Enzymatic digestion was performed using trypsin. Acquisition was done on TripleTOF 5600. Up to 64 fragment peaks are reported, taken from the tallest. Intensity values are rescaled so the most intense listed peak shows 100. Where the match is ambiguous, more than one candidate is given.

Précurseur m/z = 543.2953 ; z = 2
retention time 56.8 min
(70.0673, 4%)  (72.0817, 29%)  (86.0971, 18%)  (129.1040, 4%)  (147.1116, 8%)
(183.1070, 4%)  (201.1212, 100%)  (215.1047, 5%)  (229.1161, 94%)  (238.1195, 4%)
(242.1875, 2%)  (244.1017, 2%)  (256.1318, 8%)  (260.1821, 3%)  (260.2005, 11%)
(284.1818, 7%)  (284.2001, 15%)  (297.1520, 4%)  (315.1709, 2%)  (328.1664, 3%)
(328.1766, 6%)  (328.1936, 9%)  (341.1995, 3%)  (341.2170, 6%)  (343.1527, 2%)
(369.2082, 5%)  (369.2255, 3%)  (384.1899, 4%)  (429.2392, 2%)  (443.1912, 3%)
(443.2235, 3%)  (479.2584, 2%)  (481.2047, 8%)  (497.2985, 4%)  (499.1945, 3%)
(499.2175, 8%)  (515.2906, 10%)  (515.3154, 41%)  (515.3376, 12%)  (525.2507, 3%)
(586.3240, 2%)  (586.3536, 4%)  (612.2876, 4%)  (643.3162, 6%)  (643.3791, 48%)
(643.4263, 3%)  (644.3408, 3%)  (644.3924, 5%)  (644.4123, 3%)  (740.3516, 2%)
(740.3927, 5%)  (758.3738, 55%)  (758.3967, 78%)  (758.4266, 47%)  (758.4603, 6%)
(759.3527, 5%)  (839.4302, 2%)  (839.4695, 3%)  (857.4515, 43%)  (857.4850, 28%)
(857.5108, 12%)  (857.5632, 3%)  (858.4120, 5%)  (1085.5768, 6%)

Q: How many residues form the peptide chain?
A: Number of residues: 11.

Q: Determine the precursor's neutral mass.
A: Taking the proton mass 1.00728 off the m/z and then multiplying by 2 gives 1084.576 Da.

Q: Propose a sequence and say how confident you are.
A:
* DLVDGAPSAIK, 0.99

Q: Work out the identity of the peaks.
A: 147.1116 [y1], 260.2005 [y2], 515.3154 [y5], 586.3536 [y6], 643.3791 [y7], 758.3967 [y8], 857.4850 [y9], 429.2392 [y9²⁺], 229.1161 [b2], 328.1936 [b3], 443.2235 [b4], 129.1040 [y1-H2O], 242.1875 [y2-H2O], 497.2985 [y5-H2O], 740.3927 [y8-H2O], 839.4695 [y9-H2O], 201.1212 [a2], 1085.5768 [precursor], 215.1047 [internal-VD], 238.1195 [internal-APS-H2O], 256.1318 [internal-APS], 369.2082 [internal-PSAI], 70.0673 [Imm-P], 72.0817 [Imm-V], 86.0971 [Imm-L/I], 644.3924 [y7 M+1]

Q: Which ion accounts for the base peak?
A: m/z 201.1212, ion a2, the first 2 residues (DL), charge 1+, minus CO.

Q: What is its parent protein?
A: Large ribosomal subunit protein bL12 (rplL, A5VIB0, Limosilactobacillus reuteri), residues 86 to 96.